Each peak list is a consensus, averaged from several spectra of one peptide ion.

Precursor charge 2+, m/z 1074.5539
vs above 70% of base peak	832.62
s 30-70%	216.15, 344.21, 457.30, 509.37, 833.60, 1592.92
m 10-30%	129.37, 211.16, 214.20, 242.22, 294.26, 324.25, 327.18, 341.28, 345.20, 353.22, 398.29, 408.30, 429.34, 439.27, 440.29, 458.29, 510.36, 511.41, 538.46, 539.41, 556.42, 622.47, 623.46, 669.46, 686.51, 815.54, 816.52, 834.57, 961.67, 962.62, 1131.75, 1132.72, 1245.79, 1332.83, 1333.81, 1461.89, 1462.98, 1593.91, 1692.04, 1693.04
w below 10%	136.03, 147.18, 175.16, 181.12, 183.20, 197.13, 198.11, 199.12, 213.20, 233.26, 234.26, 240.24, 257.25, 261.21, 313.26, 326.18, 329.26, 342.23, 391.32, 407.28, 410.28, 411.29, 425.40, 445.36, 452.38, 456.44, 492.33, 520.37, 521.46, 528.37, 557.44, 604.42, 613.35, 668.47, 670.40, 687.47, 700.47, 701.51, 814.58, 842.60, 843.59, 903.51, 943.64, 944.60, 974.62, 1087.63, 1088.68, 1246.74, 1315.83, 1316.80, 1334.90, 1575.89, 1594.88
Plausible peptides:
1. SQQLVMESNGLEPLLTNFK (near certain, 99%)
Residues the ladder does not order: S1-Q2, G10-L11, P13-L14
Peaks accounted for:
147.18	y1
294.26	y2
408.30	y3
509.37	y4
622.47	y5
832.62	y7
961.67	y8
1131.75	y10
1245.79	y11
1332.83	y12
1461.89	y13
1592.92	y14
1692.04	y15
216.15	b2
344.21	b3
457.30	b4
556.42	b5
687.47	b6
816.52	b7
903.51	b8
391.32	y3-NH3
492.33	y4-NH3
604.42	y5-H2O
814.58	y7-H2O
815.54	y7-NH3
943.64	y8-H2O
1315.83	y12-NH3
1575.89	y14-NH3
199.12	b2-NH3
326.18	b3-H2O
327.18	b3-NH3
439.27	b4-H2O
440.29	b4-NH3
539.41	b5-NH3
669.46	b6-H2O
429.34	a4
528.37	a5
458.29	b4 iso1
510.36	y4 iso1
557.44	b5 iso1
833.60	y7 iso1
962.62	y8 iso1
1132.72	y10 iso1
1246.74	y11 iso1
1333.81	y12 iso1
1462.98	y13 iso1
1593.91	y14 iso1
1693.04	y15 iso1

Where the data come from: The sample was obtained from Zea mays. The spectra were recorded with HCD fragmentation. Fragment m/z values are accurate only to about 0.5.